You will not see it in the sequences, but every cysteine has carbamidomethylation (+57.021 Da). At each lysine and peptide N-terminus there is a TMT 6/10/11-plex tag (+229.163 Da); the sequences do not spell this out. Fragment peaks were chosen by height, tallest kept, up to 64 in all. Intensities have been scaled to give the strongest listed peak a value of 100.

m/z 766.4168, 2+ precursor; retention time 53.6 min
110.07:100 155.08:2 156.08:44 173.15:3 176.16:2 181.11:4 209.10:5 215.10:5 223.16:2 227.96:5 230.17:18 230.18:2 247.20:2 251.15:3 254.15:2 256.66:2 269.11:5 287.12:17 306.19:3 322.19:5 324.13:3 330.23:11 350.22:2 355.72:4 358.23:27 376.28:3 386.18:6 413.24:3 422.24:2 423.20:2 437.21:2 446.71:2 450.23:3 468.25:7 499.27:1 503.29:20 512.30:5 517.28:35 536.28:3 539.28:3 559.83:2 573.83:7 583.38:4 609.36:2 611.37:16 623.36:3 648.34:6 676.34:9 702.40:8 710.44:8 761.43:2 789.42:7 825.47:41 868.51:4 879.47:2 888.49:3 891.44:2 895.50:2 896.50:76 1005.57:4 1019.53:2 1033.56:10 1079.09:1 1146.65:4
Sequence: QPGVVDAHLVMH 0.99
Formula: C65[13C]4H111N18[15N]O18S; Monoisotopic mass: 1530.8180 Da; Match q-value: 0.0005; Observed mass: 1530.819 Da
Fragment ions:
110.07: immonium H
155.08: int(PG)
156.08: y1
181.11: int(AH-CO)
209.10: int(AH)
215.10: int(VD)
223.16: int(HL-CO)
230.17: whole tag
251.15: int(HL)
254.15: int(PGV)
269.11: y2-H2O
287.12: y2
322.19: int(AHL)
324.13: int(DAH)
330.23: a1
350.22: int(HLV)
358.23: b1
386.18: y3
423.20: int(VDAH)
437.21: int(DAHL)
468.25: int(PGVVD)
499.27: y4
512.30: b3
517.28: b8^2
539.28: y10^2
573.83: b9^2
583.38: a4
611.37: b4
623.36: b10^2
710.44: b5
825.47: b6
868.51: a7
879.47: b7-NH3
896.50: b7
1005.57: a8
1033.56: b8
1146.65: b9

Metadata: The sample comes from Drosophila melanogaster. Sample conditions: material: embryos; time: 18-24 h after egg laying; extract: anti-HA immunoprecipitation; mixed conditions: BRWD3-HA IP and Oregon-R control IP, 3 replicates each. Protein cleavage by trypsin. Mass spectrometer: Orbitrap Fusion. Fragmentation method: HCD.